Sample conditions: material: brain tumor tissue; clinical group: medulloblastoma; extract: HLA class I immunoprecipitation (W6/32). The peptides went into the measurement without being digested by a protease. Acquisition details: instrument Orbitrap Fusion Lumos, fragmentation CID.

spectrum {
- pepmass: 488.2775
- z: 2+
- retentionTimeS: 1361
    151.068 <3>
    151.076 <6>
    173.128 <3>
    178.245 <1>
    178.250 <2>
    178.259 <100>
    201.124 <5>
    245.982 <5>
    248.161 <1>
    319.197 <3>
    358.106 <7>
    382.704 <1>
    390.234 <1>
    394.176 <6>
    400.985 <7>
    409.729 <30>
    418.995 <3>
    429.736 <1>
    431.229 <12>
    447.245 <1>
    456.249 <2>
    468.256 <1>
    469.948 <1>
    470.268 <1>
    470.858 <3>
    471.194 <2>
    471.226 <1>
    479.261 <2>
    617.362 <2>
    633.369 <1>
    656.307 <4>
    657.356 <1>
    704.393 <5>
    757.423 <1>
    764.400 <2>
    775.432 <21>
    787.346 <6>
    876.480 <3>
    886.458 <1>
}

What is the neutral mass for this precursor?
From (m/z − 1.00728) × 2 we get 974.540 Da.

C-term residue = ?
That is lysine (K).

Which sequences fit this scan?
VTASQVAATK
Assignment confidence: 99%

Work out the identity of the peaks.
a2 173.13, b2 201.12, y2 248.16, y3 319.20, y4 390.23, y9-H2O++ 429.74, y6 617.36, b7 657.36, y7 704.39, y8-H2O 757.42, y8 775.43, y9 876.48